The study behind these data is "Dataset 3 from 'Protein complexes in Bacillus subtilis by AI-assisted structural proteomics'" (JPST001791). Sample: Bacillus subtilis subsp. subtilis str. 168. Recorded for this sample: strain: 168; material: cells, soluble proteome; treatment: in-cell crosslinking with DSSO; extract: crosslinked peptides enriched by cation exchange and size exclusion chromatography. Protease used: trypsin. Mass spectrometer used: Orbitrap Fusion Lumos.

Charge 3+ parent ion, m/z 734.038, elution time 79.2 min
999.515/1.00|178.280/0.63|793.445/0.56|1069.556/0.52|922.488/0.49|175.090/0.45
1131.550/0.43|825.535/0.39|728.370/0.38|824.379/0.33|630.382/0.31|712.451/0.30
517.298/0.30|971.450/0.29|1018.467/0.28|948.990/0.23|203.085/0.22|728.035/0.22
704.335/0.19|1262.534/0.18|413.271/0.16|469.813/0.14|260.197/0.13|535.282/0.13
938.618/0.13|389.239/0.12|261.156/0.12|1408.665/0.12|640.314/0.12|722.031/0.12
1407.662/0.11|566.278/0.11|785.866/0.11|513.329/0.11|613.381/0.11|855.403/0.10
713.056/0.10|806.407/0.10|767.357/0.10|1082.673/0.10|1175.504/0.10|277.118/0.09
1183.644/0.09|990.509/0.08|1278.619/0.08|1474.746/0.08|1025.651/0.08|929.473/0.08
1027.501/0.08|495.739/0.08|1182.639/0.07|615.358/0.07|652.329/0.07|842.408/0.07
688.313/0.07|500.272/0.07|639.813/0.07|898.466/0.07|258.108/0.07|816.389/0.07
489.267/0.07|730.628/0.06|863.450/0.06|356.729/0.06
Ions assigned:
260.197	y2 +IK
389.239	y3 +E
517.298	y4 +Q
630.382	y5 +I
793.445	y6 +Y
922.488	y7 +E
1069.556	y8 +F
535.282	y8++
1182.639	y9 +L
1474.746	y11 +EY
806.407	y12++ +H
898.466	y14++ +AL
948.990	y15++ +T
999.515	y16++ +T
203.085	b2 +AM
855.403	b8
1018.467	b9 +Y
1131.550	b10 +L
566.278	b10++
1278.619	b11 +F
639.813	b11++
1407.662	b12 +E
704.335	b12++
785.866	b13++ +Y
842.408	b14++ +I
1027.501	b17++ +QEI
500.272	y4-NH3
990.509	y16-H2O++
175.090	a2
728.035	precursor-H2O+++
258.108	QE internal
277.118	FE internal
728.370	precursor-H2O+++ iso1
1183.644	y9 iso1
1408.665	b12 iso1
Top candidate: AMTTALHEYLFEYIQEIK, 99%
Formula: C102H154N22O30S; Monoisotopic mass: 2199.0922 Da; Matched intensity: 64%; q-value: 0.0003; Protein: Dynamin-like protein A (dynA, P54159); Protein positions: 1011-1028; Residues whose order the peaks leave open: A1-M2, A5-L6